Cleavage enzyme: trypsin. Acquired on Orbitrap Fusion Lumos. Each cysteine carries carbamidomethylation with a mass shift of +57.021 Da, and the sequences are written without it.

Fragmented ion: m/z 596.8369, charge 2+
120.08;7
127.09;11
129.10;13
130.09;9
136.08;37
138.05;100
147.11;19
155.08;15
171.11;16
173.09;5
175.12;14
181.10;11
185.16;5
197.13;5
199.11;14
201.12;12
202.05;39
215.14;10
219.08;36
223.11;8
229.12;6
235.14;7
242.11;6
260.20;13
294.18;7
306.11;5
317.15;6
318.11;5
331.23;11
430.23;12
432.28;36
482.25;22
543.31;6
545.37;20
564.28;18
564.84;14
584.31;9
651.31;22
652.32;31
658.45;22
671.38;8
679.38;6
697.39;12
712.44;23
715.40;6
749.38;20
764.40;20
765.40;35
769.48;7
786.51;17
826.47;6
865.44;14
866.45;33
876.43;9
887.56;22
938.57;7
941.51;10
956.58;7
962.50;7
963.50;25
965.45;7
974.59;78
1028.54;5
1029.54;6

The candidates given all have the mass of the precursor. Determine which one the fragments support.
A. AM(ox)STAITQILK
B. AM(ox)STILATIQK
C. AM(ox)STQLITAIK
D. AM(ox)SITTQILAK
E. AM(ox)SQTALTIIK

C; AM(ox)STQLITAIK. Matched b and y ions: 7 for A, 6 for B, 11 for C, 6 for D and 7 for E.

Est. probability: 99%
Annotated peaks: 129.10 is y1-18, 130.09 is y1-17, 147.11 is y1, 155.08 is b2-64, 219.08 is b2, 242.11 is b3-64, 260.20 is y2, 306.11 is b3, 317.15 is int STQ, 331.23 is y3, 430.23 is int STQL, 432.28 is y4, 545.37 is y5, 564.84 is parent-64^2, 584.31 is b6-64, 658.45 is y6, 697.39 is b7-64, 769.48 is y7-17, 786.51 is y7, 887.56 is y8, 956.58 is y9-18, 974.59 is y9, 1028.54 is b10-18, 1029.54 is b10-17